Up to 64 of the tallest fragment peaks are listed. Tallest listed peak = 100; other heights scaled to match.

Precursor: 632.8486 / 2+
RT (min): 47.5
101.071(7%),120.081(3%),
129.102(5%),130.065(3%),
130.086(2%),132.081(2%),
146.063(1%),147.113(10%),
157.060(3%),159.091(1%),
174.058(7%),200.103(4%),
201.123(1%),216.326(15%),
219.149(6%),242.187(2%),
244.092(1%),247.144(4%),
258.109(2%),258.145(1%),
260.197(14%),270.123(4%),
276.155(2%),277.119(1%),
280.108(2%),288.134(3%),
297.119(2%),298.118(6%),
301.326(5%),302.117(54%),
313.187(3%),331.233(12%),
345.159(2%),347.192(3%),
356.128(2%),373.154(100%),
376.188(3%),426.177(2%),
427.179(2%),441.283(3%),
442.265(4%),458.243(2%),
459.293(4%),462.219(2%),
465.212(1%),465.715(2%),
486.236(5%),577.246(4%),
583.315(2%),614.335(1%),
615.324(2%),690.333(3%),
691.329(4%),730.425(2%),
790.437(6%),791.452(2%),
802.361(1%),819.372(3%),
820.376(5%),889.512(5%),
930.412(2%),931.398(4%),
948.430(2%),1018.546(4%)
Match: VFEVSASRLEK
Confidence in the match: 90%
Other possibilities: none in contention
Formula: C56H93N15O18 | Theoretical neutral mass: 1263.6823 Da | Precursor mass error: +0.3 ppm | Matched intensity: 14% | Bond coverage: 6 of 10 | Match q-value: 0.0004 | Protein match: Leucine--tRNA ligase, cytoplasmic (Lars1, Q8BMJ2) | Protein's organism: Mus musculus | Precursor neutral mass: 1263.683 Da | Residues the ladder does not order: S5-L9
Explained peaks:
147.11: y1
276.16: y2
790.44: y7
889.51: y8
1018.55: y9
583.32: y10(2+)
247.14: b2
376.19: b3
129.10: y1-18
130.09: y1-17
258.15: y2-18
219.15: a2
120.08: imm F
Likely interfering peptide: EWQELDDAEK/2 at m/z 631.78, with y3 347.19, y4 462.22, y5 577.25, y6 690.33, y7 819.37

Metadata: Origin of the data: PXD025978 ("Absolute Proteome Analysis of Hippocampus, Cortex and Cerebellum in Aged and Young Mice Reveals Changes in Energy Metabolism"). The sample is from Mus musculus. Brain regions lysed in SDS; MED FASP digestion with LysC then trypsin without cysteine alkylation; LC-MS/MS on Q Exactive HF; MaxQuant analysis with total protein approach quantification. Sample details: strain: C57BL/10J; extract: SDS lysate, MED FASP LysC and trypsin digest. The enzyme used for digestion was trypsin. MS2 spectra: HCD, acquired on Q Exactive HF.